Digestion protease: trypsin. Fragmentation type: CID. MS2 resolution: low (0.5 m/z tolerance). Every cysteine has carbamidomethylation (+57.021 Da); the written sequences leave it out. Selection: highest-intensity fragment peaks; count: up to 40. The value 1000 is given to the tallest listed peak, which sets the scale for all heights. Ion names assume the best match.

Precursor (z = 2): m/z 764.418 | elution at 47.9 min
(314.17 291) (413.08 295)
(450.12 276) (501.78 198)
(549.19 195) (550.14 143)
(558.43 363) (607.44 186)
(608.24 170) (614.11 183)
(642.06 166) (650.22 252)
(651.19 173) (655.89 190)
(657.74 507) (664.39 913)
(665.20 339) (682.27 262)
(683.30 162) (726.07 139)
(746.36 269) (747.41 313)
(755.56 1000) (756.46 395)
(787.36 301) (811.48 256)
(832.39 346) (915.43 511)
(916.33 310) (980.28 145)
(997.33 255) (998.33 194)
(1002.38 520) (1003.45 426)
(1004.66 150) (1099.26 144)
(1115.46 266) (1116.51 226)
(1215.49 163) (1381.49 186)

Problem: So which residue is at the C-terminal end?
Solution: It is arginine (R).

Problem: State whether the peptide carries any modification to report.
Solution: No modifications to list.

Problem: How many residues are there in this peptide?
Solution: The peptide is 15 residues long.

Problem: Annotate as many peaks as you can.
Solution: 450.12 (y4); 549.19 (y5 +V); 650.22 (y6 +T); 787.36 (y7 +H); 915.43 (y9 +GA); 1002.38 (y10 +S); 501.78 (y10^2); 1115.46 (y11 +L); 558.43 (y11^2); 657.74 (y13^2 +VV); 314.17 (b3 +DVV); 413.08 (b4 +V); 755.56 (precursor-H2O^2); 916.33 (y9 iso1); 1116.51 (y11 iso1)

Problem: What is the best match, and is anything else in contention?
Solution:
* DVVVLSGAHTVGFAR: 0.99

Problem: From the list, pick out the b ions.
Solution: b3 and b4.

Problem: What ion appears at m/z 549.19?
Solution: Peak at m/z 549.19, assigned y5: the last 5 residues (VGFAR), charge 1+.